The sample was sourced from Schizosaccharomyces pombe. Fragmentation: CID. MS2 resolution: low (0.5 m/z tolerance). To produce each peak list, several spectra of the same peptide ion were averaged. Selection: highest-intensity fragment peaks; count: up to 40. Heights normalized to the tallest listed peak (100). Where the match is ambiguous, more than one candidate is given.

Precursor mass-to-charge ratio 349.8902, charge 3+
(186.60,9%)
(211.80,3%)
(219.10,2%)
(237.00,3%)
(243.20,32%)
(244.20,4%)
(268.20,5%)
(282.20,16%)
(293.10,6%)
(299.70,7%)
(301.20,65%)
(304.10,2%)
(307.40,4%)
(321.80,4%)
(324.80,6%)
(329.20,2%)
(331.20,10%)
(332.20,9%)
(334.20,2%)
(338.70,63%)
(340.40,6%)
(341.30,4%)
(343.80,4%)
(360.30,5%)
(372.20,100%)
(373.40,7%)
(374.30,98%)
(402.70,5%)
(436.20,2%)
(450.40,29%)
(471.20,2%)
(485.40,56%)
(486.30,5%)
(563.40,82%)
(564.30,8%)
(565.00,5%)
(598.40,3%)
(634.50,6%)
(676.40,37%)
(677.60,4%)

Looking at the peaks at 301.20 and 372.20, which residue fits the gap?
A gap of 71.00 fits alanine (A), residue mass 71.04.

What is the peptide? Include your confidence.
- E[Glu->pyro-Glu]KPILLAGPK 0.99

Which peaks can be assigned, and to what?
301.20: y3 +GPK, 372.20: y4 +A, 186.60: y4^2, 485.40: y5 +L, 243.20: y5^2, 598.40: y6 +L, 299.70: y6^2, 450.40: b4, 563.40: b5 +L, 282.20: b5^2, 676.40: b6 +L, 338.70: b6^2, 374.30: b7^2 +A, 373.40: y4 M+1, 486.30: y5 M+1, 564.30: b5 M+1, 677.60: b6 M+1

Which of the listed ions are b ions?
b4, b5, b6 and b7.

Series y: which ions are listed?
y3, y4, y5 and y6.

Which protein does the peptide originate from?
Probable pyruvate decarboxylase Pdc101 (pdc101, Q92345), residues 216 to 225.

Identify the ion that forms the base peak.
m/z 372.20: y4, the last 4 residues (AGPK), charge 1+.